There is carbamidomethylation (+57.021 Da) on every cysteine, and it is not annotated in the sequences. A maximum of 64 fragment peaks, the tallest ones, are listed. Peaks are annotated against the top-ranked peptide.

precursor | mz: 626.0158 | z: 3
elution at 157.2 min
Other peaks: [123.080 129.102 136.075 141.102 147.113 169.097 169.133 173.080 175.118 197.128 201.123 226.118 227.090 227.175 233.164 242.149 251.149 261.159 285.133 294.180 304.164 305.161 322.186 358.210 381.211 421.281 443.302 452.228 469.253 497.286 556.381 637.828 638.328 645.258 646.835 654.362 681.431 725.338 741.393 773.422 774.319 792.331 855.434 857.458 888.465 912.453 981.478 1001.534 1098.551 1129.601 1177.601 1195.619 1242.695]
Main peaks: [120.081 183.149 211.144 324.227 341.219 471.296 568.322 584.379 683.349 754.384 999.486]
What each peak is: immonium F (120.081), PV-CO internal (169.133), y1 (175.118), a2 (183.149), PV internal (197.128), b2 (211.144), LI internal (227.175), IF-CO internal (233.164), IF internal (261.159), PPV internal (294.180), y2-NH3 (305.161), y2 (322.186), b3 (324.227), FLP internal (358.210), PPVS internal (381.211), a4 (443.302), y3-NH3 (452.228), y3 (469.253), b4 (471.296), a5 (556.381), y4 (568.322), b5 (584.379), y12-H2O²⁺ (637.828), y12-H2O²⁺ iso1 (638.328), y12²⁺ (646.835), b6 (681.431), y5 (683.349), y6 (754.384), y7 (855.434), y8 (912.453), y9-H2O (981.478), y9 (999.486), y10 (1098.551), y11-H2O (1177.601)
ID: PLIFLPPVSGTADVFFR 99%
Precursor error: -2.1 ppm
Species: Homo sapiens
Precursor neutral mass: 1875.026 Da
Order not fixed by the main ion series: P1-L2

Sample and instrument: Organism(s): Homo sapiens. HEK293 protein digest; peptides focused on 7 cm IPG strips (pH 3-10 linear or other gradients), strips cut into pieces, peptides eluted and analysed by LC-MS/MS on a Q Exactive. The data were collected using HCD fragmentation.